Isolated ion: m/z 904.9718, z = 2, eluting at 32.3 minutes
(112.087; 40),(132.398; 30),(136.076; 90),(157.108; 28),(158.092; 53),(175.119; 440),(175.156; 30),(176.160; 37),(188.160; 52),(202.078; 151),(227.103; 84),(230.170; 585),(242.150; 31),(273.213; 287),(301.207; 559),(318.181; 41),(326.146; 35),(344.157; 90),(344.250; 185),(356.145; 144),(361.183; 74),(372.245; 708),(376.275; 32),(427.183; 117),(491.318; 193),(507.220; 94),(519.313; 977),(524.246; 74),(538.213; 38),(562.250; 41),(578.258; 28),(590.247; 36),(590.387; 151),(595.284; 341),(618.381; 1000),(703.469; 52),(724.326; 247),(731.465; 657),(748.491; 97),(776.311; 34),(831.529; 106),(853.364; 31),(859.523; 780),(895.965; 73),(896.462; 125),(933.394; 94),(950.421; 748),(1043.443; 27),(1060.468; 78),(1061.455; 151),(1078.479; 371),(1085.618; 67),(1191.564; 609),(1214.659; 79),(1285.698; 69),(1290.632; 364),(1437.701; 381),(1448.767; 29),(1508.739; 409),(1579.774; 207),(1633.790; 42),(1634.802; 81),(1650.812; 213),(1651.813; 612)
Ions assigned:
* 112.087 = imm(R-17)
* 136.076 = imm(Y)
* 157.108 = y_1-18
* 158.092 = y_1-17
* 175.119 = y_1
* 227.103 = int PE
* 230.170 = intact tag
* 242.150 = int IQ
* 273.213 = a_1
* 301.207 = b_1
* 318.181 = int AFV
* 344.157 = y_3-17
* 344.250 = a_2
* 356.145 = int PEE
* 361.183 = y_3
* 372.245 = b_2
* 427.183 = int PEEA
* 491.318 = a_3
* 507.220 = y_4-17
* 519.313 = b_3
* 524.246 = y_4
* 578.258 = y_5-17
* 590.247 = int PEEAY
* 590.387 = a_4
* 595.284 = y_5
* 618.381 = b_4
* 703.469 = a_5
* 724.326 = y_6
* 731.465 = b_5
* 831.529 = a_6
* 853.364 = y_7
* 859.523 = b_6
* 895.965 = precursor-18^2+
* 896.462 = precursor-17^2+
* 933.394 = y_8-17
* 950.421 = y_8
* 1060.468 = y_9-18
* 1061.455 = y_9-17
* 1078.479 = y_9
* 1085.618 = b_8
* 1191.564 = y_10
* 1214.659 = b_9
* 1285.698 = b_10
* 1290.632 = y_11
* 1437.701 = y_12
* 1448.767 = b_11
* 1508.739 = y_13
Proposed sequence: (+229.16)-AAFVIQPEEAYGER
ID confidence: 0.99
Mods: a TMT 6/10/11-plex tag on the N-terminus
Molecular formula: C79[13C]4H126N19[15N]O25
Theoretical neutral mass: 1807.9308 Da
Matched intensity: 87%
Cleavages seen: 12 of 13
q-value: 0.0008
Measured neutral mass: 1807.929 Da
Order not fixed by the main ion series: G12-E13

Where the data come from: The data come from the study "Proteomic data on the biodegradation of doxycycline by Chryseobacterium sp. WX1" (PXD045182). The sample under study is from Chryseobacterium sp. P567. Recorded for this sample: strain: WX1; material: cells; time: 24 h; medium: doxycycline degradation medium. The proteins had been digested by trypsin. Run on Orbitrap Exploris 480, fragmented with HCD.